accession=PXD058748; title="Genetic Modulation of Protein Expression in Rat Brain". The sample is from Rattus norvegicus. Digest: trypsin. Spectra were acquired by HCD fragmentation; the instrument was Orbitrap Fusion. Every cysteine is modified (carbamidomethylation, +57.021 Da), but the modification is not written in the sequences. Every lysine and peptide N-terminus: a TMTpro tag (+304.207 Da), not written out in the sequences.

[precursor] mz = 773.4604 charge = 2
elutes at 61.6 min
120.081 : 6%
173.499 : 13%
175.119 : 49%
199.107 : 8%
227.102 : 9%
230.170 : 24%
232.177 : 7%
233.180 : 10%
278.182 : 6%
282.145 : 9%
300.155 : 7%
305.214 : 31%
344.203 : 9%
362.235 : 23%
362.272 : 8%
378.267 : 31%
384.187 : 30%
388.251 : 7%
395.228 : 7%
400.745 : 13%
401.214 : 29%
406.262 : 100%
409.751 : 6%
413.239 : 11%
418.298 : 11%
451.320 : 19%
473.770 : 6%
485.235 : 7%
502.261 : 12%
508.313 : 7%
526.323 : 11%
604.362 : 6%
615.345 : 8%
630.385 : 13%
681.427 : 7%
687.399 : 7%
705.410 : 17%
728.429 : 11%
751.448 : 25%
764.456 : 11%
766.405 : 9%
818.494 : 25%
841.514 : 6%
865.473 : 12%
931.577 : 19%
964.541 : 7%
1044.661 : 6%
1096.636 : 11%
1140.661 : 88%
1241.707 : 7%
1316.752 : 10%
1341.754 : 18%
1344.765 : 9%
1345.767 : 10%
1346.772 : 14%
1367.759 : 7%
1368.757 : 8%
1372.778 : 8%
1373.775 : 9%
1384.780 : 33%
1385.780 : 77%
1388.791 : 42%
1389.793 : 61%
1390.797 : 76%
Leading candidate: TPTTILLTPER [0.99]
Calculated mass: 1544.9098 Da
Precursor error: -2.3 ppm
Matched intensity: 44%
Bonds covered: 8 of 10
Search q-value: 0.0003
Neutral mass: 1544.906 Da
Order not shown by the fragments: P2-T3, P9-E10
Explained peaks: 175.119 -> y1+, 282.145 -> internal PTT-H2O, 300.155 -> internal PTT, 305.214 -> tag ion, 378.267 -> a1+, 384.187 -> y3-NH3+, 401.214 -> y3+, 406.262 -> b1+, 413.239 -> internal PTTI, 485.235 -> y4-NH3+, 502.261 -> y4+, 526.323 -> internal PTTIL, 604.362 -> b3+, 615.345 -> y5+, 687.399 -> b4-H2O+, 705.410 -> b4+, 728.429 -> y6+, 764.456 -> precursor-H2O++, 818.494 -> b5+, 841.514 -> y7+, 931.577 -> b6+, 1044.661 -> b7+, 1140.661 -> y10+